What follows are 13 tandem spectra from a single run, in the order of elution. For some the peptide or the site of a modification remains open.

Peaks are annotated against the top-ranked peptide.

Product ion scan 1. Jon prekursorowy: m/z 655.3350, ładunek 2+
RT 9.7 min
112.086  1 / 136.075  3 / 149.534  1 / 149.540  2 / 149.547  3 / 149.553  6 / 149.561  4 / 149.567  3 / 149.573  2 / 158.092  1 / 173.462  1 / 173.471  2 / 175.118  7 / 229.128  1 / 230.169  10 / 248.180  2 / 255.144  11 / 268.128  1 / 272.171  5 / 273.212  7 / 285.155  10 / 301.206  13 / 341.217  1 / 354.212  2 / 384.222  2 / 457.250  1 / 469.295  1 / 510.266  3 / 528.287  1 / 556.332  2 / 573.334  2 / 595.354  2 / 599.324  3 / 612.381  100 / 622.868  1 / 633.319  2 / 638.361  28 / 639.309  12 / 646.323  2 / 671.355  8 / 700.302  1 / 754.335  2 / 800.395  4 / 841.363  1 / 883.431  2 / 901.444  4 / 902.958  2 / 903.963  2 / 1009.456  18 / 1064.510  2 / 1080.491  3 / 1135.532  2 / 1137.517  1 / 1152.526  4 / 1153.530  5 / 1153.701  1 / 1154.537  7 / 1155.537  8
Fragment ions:
175.12 y(1) +R
510.27 y(4) +TYA
639.31 y(5) +E
754.34 y(6) +N(+0.98)
841.36 y(7) +S
1009.46 y(9) +PA
301.21 b(1) +(+229.16)-A
469.30 b(3) +PA
556.33 b(4) +S
671.36 b(5) +N(+0.98)
800.40 b(6) +E
901.44 b(7) +T
1064.51 b(8) +Y
158.09 y(1)-NH3
229.13 y(2)-NH3
883.43 b(7)-H2O
273.21 a(1)
646.32 p-H2O 2+
112.09 Imm-R-NH3
136.08 Imm-Y
230.17 cleaved tag
Peptide call: (+229.16)-APASN(+0.98)ETYAR, confident, 99%
Precursor mass error: +3.2 ppm
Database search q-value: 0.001

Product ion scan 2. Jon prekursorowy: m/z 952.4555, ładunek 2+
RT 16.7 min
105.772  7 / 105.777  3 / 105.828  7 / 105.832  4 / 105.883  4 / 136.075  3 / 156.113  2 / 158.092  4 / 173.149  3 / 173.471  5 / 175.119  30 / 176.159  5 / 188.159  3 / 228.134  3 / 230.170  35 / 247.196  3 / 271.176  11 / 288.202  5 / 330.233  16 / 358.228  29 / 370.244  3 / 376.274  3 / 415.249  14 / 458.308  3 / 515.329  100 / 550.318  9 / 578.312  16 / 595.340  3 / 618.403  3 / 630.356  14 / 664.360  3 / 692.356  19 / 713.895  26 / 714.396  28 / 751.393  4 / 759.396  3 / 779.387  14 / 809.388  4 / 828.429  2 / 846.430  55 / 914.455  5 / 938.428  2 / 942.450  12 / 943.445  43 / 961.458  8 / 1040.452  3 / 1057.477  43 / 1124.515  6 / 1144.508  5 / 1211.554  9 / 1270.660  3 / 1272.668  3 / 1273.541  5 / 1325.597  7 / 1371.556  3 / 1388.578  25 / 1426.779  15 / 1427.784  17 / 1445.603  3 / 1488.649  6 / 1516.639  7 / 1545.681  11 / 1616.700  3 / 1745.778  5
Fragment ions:
175.12 y(1) +R
288.20 y(2) +L
458.31 y(4) +AV
515.33 y(5) +G
630.36 y(6) +D
759.40 y(7) +E
846.43 y(8) +S
961.46 y(9) +D
1124.52 y(10) +Y
1211.55 y(11) +S
1325.60 y(12) +N
1488.65 y(13) +Y
1545.68 y(14) +G
358.23 b(1) +(+229.16)-Q
415.25 b(2) +G
578.31 b(3) +Y
692.36 b(4) +N
779.39 b(5) +S
942.45 b(6) +Y
1057.48 b(7) +D
1144.51 b(8) +S
1273.54 b(9) +E
1388.58 b(10) +D
1445.60 b(11) +G
1516.64 b(12) +A
158.09 y(1)-NH3
271.18 y(2)-NH3
370.24 y(3)-NH3
1040.45 b(7)-NH3
1371.56 b(10)-NH3
330.23 a(1)
550.32 a(3)
664.36 a(4)
751.39 a(5)
914.46 a(6)
943.45 p-NH3 2+
228.13 internal GAV
136.08 Imm-Y
230.17 cleaved tag
Peptide call: (+229.16)-QGYNSYDSEDGAVLR via the M+1 peak, confident, 99%
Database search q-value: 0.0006

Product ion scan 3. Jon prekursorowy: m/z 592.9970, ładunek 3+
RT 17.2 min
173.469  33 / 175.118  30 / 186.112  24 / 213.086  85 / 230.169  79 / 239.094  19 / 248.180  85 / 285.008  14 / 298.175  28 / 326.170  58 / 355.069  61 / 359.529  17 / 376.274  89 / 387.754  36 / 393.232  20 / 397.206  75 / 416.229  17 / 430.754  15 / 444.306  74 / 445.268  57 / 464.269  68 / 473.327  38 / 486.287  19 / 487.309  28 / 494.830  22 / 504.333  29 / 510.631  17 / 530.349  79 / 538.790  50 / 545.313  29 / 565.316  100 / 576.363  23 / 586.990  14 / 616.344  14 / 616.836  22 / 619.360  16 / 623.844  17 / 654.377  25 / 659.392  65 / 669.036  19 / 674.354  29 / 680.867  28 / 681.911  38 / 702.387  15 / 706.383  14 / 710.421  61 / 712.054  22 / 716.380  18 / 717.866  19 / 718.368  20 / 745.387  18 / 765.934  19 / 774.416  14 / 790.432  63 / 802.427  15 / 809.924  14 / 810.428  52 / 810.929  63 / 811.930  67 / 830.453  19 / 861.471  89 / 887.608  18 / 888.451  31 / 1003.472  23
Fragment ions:
175.12 y(1) +R
387.75 y(4) 2+ +EK(+229.16)L
445.27 y(5) 2+ +D
616.84 y(8) 2+ +EVD
717.87 y(10) 2+ +SD
545.31 b(3) +(+229.16)-LSD
674.35 b(4) +E
888.45 b(6) +VD
1003.47 b(7) +D
745.39 b(9) 2+ +EK(+229.16)
586.99 p-H2O 3+
230.17 cleaved tag
718.37 y(10) 2+ isotope
Peptide call: (+229.16)-LSDEVDDEK(+229.16)LR, likely, 70% / another sequence or form, unlikely, 30%

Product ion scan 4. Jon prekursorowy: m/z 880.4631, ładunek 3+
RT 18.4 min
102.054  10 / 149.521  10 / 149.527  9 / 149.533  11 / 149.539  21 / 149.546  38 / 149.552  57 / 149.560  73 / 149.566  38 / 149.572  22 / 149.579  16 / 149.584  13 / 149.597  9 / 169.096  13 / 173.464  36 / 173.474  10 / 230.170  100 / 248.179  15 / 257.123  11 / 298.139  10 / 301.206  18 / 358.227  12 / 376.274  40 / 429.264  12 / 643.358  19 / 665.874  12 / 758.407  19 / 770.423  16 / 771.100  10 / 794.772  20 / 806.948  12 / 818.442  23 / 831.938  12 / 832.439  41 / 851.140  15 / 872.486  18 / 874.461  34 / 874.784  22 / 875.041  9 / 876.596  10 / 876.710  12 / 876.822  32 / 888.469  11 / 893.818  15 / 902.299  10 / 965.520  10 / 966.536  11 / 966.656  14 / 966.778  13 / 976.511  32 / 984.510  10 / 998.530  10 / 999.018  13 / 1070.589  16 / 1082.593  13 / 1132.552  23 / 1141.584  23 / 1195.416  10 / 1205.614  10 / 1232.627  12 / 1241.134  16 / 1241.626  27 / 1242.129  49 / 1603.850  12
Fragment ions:
376.27 y(1) +K(+229.16)
976.51 y(7)
358.23 b(1) +(+229.16)-Q
429.26 b(2) +A
643.36 b(4) +VD
758.41 b(10) 2+
831.94 b(11) 2+ +F
874.46 p-NH3 3+
102.05 Imm-E
230.17 cleaved tag
832.44 b(11) 2+ isotope
Peptide call: (+229.16)-QAVDEAK(+229.16)EEGFPTSAEDK(+229.16) via the M+1 peak, likely, 70% / another sequence or form, unlikely, 30%

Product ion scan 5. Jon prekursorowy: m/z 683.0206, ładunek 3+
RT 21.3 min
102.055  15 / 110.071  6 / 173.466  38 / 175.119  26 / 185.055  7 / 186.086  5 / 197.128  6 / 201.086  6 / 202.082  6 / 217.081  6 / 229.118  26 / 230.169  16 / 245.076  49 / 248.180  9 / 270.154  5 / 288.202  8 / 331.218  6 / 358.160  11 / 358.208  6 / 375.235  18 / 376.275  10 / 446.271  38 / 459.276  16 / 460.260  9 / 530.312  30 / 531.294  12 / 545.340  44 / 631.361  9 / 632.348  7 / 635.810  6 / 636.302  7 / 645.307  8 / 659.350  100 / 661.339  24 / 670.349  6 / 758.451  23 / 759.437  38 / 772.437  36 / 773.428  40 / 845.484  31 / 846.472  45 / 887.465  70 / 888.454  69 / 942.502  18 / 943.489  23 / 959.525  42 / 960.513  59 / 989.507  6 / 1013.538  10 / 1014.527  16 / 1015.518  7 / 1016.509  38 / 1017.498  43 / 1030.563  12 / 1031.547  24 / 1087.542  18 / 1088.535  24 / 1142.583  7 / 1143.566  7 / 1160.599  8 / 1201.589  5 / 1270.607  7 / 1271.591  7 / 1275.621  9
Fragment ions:
175.12 y(1) +R
288.20 y(2) +L
375.24 y(3) +S
446.27 y(4) +A
545.34 y(5) +V
759.44 y(7) +VN(+0.98)
846.47 y(8) +S
960.51 y(9) +N
1031.55 y(10) +A
1160.60 y(11) +E
1275.62 y(12) +D
331.22 b(1) +(+229.16)-T
459.28 b(2) +Q
530.31 b(3) +A
659.35 b(4) +E
772.44 b(5) +I
887.47 b(6) +D
1016.51 b(7) +E
1087.54 b(8) +A
1201.59 b(9) +N
358.21 y(3)-NH3
942.50 y(9)-H2O
943.49 y(9)-NH3
1013.54 y(10)-H2O
1014.53 y(10)-NH3
1142.58 y(11)-H2O
1143.57 y(11)-NH3
1270.61 b(10)-H2O
1271.59 b(10)-NH3
631.36 a(4)
186.09 internal AN
201.09 internal AE
202.08 internal NS
217.08 internal DE-CO
229.12 internal ID
245.08 internal DE
358.16 internal EID
102.06 Imm-E
230.17 cleaved tag
Peptide call: (+229.16)-TQAEIDEANSVN(+0.98)VASLR, probable, 85% / (+229.16)-TQAEIDEAN(+0.98)SVNVASLR, unlikely, 5%
Same sequence; the site is what is uncertain.
Precursor mass error: -1.6 ppm
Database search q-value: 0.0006

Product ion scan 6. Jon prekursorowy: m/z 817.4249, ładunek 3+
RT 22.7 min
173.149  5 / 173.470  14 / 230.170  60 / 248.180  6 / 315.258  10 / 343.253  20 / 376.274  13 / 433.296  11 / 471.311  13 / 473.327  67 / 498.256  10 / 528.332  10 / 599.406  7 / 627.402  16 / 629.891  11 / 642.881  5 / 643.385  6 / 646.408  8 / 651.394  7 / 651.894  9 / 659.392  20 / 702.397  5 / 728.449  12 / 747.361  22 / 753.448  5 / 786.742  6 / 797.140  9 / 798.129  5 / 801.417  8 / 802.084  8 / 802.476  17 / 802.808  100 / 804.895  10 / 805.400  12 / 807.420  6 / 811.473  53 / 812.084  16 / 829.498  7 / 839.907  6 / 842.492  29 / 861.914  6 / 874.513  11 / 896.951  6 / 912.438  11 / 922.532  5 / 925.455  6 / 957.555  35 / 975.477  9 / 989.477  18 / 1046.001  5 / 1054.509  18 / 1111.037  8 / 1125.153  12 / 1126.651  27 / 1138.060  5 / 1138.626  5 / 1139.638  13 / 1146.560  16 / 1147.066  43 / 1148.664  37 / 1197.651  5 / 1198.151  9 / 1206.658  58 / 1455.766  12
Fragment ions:
376.27 y(1) +K(+229.16)
473.33 y(2) +P
659.39 y(4) +GE
829.50 y(6) +GL
957.56 y(8) +GA
804.90 y(15) 2+
861.91 y(16) 2+ +N
912.44 y(17) 2+ +T
1054.51 y(20) 2+ +QGV
343.25 b(1) +(+229.16)-L
471.31 b(2) +Q
528.33 b(3) +G
627.40 b(4) +V
728.45 b(5) +T
842.49 b(6) +N
747.36 y(14)-H2O 2+
1046.00 y(20)-NH3 2+
315.26 a(1)
599.41 a(4)
230.17 cleaved tag
805.40 y(15) 2+ isotope
Peptide call: (+229.16)-LQGVTNPSGGLSDGAGLGEPK(+229.16) plus a calcium ion in place of two protons (+37.947 Da), site not determined, probable, 90%

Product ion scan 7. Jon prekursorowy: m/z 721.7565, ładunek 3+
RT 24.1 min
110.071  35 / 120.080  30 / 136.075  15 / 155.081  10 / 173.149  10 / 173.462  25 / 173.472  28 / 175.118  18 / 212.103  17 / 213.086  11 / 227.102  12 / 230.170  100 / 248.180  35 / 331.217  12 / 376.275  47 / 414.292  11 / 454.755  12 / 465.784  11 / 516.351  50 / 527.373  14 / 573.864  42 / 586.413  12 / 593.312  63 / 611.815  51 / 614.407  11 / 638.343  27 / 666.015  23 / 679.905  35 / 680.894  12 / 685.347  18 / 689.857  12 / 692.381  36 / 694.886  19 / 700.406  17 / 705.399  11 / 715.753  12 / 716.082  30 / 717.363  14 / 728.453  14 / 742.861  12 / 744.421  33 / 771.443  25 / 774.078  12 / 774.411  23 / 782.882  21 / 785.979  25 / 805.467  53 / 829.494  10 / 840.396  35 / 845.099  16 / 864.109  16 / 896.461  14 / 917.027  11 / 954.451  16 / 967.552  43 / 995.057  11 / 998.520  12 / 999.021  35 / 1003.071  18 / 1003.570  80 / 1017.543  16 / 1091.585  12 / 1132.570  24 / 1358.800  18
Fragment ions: no ion series assigned
Peptide call: unidentified

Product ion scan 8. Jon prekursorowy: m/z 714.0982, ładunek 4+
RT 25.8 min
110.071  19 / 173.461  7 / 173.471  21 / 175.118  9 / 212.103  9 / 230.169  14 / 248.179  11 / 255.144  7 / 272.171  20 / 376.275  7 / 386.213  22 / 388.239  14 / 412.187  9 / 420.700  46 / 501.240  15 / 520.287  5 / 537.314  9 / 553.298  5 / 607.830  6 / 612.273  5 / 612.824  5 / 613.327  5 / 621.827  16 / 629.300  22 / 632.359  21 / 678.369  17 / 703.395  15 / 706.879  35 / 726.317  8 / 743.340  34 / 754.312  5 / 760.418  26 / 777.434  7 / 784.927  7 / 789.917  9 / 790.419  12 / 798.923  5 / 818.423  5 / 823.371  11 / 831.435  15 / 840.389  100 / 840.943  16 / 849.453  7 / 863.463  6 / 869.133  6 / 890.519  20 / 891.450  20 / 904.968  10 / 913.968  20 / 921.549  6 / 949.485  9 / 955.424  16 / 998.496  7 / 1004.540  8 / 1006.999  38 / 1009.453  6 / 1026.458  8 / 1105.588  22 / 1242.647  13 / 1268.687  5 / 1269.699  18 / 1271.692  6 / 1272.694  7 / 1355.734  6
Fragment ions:
175.12 y(1) +R
272.17 y(2) +P
386.21 y(3) +N
501.24 y(4) +D
629.30 y(5) +Q
743.34 y(6) +N
840.39 y(7) +P
420.70 y(7) 2+
955.42 y(8) +D
1026.46 y(9) +A
388.24 b(2) +(+229.16)-TG
632.36 b(4) +PF
703.40 b(5) +A
760.42 b(6) +G
891.45 b(7) +M
1004.54 b(8) +I
1105.59 b(9) +T
1242.65 b(10) +H
621.83 b(10) 2+
1355.73 b(11) +L
678.37 b(11) 2+
706.88 b(12) 2+ +G
798.92 b(14) 2+ +PS
849.45 b(15) 2+ +T
913.97 b(16) 2+ +E
949.49 b(17) 2+ +A
1007.00 b(18) 2+ +D
255.14 y(2)-NH3
612.27 y(5)-NH3
726.32 y(6)-NH3
823.37 y(7)-NH3
412.19 y(7)-NH3 2+
612.82 b(10)-H2O 2+
789.92 b(14)-H2O 2+
904.97 b(16)-H2O 2+
863.46 a(7)
212.10 internal PN
110.07 Imm-H
230.17 cleaved tag
613.33 b(10)-H2O 2+ isotope
790.42 b(14)-H2O 2+ isotope
Peptide call: (+229.16)-TGPFAGMITHLGPSTEADPNQDNPR via the M+1 peak, confident, 99%
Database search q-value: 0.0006

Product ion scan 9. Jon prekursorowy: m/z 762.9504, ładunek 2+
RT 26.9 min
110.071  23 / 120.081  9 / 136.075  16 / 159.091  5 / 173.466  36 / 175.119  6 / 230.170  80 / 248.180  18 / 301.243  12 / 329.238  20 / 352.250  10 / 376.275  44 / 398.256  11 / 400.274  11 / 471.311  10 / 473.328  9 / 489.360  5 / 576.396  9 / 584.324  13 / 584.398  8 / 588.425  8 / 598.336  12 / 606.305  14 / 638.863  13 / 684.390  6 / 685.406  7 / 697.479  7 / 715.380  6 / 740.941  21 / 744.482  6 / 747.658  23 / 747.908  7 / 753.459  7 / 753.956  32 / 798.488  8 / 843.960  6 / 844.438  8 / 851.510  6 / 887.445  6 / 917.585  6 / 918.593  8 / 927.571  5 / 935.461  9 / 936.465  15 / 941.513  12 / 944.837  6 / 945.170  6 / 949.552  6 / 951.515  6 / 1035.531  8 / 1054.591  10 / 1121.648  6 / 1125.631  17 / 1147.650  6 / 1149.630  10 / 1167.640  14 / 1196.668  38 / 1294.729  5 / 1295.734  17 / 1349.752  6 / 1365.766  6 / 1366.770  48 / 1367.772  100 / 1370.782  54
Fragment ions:
376.28 y(1) +K(+229.16)
598.34 y(3) +AE(+21.98)
941.51 y(6) +LTE
1054.59 y(7) +I
1125.63 y(8) +A
1196.67 y(9) +A
329.24 b(1) +(+229.16)-V
400.27 b(2) +A
471.31 b(3) +A
584.40 b(4) +I
697.48 b(5) +L
927.57 b(7) +TE
1149.63 b(9) +AE(+21.98)
301.24 a(1)
230.17 cleaved tag
Peptide call: (+229.16)-VAAILTEAEK(+229.16) plus a sodium ion in place of a proton (+21.982 Da), site not determined, probable, 90%

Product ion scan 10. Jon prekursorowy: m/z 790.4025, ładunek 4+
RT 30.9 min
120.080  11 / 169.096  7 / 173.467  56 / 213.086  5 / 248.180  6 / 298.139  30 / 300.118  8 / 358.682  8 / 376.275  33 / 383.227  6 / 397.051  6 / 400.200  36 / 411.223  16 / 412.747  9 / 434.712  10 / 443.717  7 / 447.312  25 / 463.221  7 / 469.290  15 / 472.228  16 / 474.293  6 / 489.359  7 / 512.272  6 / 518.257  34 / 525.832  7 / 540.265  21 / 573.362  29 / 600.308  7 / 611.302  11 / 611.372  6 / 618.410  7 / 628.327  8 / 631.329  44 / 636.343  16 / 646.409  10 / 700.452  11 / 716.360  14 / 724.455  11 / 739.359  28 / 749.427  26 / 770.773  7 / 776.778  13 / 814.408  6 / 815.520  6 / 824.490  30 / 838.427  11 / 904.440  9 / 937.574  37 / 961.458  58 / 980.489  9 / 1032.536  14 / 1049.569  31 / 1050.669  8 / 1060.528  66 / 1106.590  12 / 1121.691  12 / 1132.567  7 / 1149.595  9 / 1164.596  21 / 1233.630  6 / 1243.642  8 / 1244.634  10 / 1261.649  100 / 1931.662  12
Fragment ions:
636.34 y(5)
749.43 y(6) +I
1049.57 y(9) +SNV
1164.60 y(10) +N(+0.98)
1261.65 y(11) +P
631.33 y(11) 2+
518.26 b(3) +(+229.16)-GAC(+57.02)
716.36 b(5) +PT
904.44 b(7) +TS
961.46 b(8) +G
1060.53 b(9) +V
1032.54 y(9)-NH3
1243.64 y(11)-H2O
1244.63 y(11)-NH3
169.10 internal PA
213.09 internal PN(+0.98)
298.14 internal PAE
300.12 internal PN(+0.98)S
411.22 internal PAEI
540.27 internal PAEIE
611.30 internal PAEIEA
120.08 Imm-F
Peptide call: (+229.16)-GAC(+57.02)PTTSGVPAEIEAQVPN(+0.98)SNVIFSNIR, probable, 90%
Precursor mass error: -3.4 ppm
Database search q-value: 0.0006

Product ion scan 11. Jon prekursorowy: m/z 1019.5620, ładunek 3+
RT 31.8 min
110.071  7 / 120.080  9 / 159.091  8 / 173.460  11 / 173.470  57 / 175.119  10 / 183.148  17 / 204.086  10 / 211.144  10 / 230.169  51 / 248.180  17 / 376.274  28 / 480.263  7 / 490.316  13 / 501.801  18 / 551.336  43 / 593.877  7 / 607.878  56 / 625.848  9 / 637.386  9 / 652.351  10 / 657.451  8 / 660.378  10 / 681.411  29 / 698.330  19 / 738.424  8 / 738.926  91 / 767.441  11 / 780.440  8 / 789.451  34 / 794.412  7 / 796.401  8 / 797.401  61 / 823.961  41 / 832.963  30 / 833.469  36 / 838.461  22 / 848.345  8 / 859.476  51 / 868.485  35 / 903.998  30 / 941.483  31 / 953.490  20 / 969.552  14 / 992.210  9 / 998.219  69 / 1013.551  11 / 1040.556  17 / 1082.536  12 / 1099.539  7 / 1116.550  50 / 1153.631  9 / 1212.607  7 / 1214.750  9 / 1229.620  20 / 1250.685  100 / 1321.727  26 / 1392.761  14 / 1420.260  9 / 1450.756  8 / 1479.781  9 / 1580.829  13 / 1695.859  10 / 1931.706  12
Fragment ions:
175.12 y(1) +R
794.41 y(6)
941.48 y(7) +F
1040.56 y(8) +V
1153.63 y(9) +L
1250.69 y(10) +P
625.85 y(10) 2+
1321.73 y(11) +A
1392.76 y(12) +A
1479.78 y(13) +S
1580.83 y(14) +T
1695.86 y(15) +D
501.80 b(5) 2+
551.34 b(6) 2+ +V
1214.75 b(7) +L
607.88 b(7) 2+
681.41 b(8) 2+ +F
738.93 b(9) 2+ +D
789.45 b(10) 2+ +T
832.96 b(11) 2+ +S
868.49 b(12) 2+ +A
904.00 b(13) 2+ +A
652.35 y(11)-H2O 2+
780.44 b(10)-H2O 2+
823.96 b(11)-H2O 2+
859.48 b(12)-H2O 2+
1013.55 p-H2O 3+
183.15 internal PL-CO
211.14 internal PL
120.08 Imm-F
230.17 cleaved tag
833.47 b(11) 2+ isotope
Peptide call: (+229.16)-AK(+229.16)TGE(+57.02)VLFDTSAAPLVFQSQYLR, likely, 70% / another sequence or form, unlikely, 30%

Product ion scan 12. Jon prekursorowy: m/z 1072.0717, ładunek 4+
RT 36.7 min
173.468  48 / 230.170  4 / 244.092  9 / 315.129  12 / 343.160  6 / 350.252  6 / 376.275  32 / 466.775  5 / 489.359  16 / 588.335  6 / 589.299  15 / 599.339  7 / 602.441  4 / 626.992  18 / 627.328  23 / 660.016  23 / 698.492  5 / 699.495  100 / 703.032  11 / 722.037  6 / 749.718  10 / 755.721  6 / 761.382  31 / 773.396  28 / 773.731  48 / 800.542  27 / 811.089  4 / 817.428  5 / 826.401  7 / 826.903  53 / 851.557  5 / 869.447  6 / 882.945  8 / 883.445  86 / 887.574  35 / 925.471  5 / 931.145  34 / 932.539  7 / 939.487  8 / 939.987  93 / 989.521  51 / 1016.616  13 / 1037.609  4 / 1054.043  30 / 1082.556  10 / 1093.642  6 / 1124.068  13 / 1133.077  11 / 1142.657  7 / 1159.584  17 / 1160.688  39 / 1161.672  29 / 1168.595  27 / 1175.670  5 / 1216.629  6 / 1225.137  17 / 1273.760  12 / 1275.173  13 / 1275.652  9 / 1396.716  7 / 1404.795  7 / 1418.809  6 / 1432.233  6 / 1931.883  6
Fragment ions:
376.28 y(1) +K(+229.16)
489.36 y(2) +L
602.44 y(3) +L
699.50 y(4) +P
350.25 y(4) 2+
800.54 y(5) +T
887.57 y(6) +S
1016.62 y(7) +E
1273.76 y(10) +LSG
932.54 b(4)
466.78 b(4) 2+
1175.67 b(7) +SGV
588.34 b(7) 2+
761.38 b(10) 2+ +AC(+57.02)D
826.90 b(11) 2+ +M
883.45 b(12) 2+ +I
939.99 b(13) 2+ +L
989.52 b(14) 2+ +V
1054.04 b(15) 2+ +E
1082.56 b(16) 2+ +G
1133.08 b(17) 2+ +T
1168.60 b(18) 2+ +A
1225.14 b(19) 2+ +I
1142.66 y(9)-H2O
1124.07 b(17)-H2O 2+
1159.58 b(18)-H2O 2+
1216.63 b(19)-NH3 2+
244.09 internal NE
315.13 internal NEA
343.16 internal VNE
230.17 cleaved tag
Peptide call: (+229.16)-TK(+229.16)EDSGVAC(+57.02)DMILVEGTAIVNEAM(+15.99)LSGESTPLLK(+229.16) via the M+3 peak, likely, 75% / (+229.16)-TK(+229.16)EDSGVAC(+57.02)DMILVEGTAIVN(+0.98)EAM(+15.99)LSGESTPLLK(+229.16) via the M+2 peak, unlikely, 25%
Deamidation and a 13C precursor both add about 1 Da.

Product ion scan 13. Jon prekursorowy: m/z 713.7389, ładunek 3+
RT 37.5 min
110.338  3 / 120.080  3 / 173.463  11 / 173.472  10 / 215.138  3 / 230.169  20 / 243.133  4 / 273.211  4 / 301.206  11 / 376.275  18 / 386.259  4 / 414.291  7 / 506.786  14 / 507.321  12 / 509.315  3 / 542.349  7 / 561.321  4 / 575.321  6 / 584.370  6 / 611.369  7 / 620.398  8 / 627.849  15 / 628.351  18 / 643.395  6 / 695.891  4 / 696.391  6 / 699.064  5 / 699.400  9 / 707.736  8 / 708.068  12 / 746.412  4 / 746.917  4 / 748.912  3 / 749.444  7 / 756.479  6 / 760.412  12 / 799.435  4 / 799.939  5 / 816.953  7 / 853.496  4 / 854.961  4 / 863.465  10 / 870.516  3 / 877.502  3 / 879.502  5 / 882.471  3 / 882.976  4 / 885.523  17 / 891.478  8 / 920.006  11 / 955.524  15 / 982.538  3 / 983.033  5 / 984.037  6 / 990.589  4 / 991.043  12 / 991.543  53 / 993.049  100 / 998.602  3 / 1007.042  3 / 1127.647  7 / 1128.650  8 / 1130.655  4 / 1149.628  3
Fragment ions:
376.28 y(1) +K(+229.16)
620.40 y(3) +IM
749.44 y(4) +E
877.50 y(5) +Q
990.59 y(6) +L
627.85 y(8) 2+ +LE(+21.98)
748.91 y(10) 2+ +LE
799.44 y(11) 2+ +T
863.47 y(12) 2+ +Q
920.01 y(13) 2+ +I
301.21 b(1) +(+229.16)-A
414.29 b(2) +I
542.35 b(3) +Q
643.40 b(4) +T
756.48 b(5) +L
885.52 b(6) +E
998.60 b(7) +L
1149.63 b(8) +E(+21.98)
273.21 a(1)
707.74 p-H2O 3+
708.07 p-NH3 3+
230.17 cleaved tag
628.35 y(8) 2+ isotope
799.94 y(11) 2+ isotope
Peptide call: (+229.16)-AIQTLELELQEIMK(+229.16) + a sodium ion in place of a proton (+21.982 Da) (site open), probable, 90%

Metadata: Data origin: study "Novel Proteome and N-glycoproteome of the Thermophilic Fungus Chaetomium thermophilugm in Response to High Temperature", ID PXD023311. The sample originates from Thermochaetoides thermophila. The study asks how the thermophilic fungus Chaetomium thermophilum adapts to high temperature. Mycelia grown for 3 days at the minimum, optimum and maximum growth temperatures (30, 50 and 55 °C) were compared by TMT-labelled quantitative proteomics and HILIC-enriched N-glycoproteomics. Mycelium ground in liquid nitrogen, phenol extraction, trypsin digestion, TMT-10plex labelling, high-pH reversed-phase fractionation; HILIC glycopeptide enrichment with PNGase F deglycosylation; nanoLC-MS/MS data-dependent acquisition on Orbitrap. Sample conditions: strain: CGMCC 3.17990; material: mycelium; medium: CCM medium; time: 3 days growth; temperature: 30, 50 and 55 °C mixed in one TMT set; fraction: 2. The digest was prepared with trypsin. Mass spectrometer: Q Exactive Plus. Fragmentation method: HCD.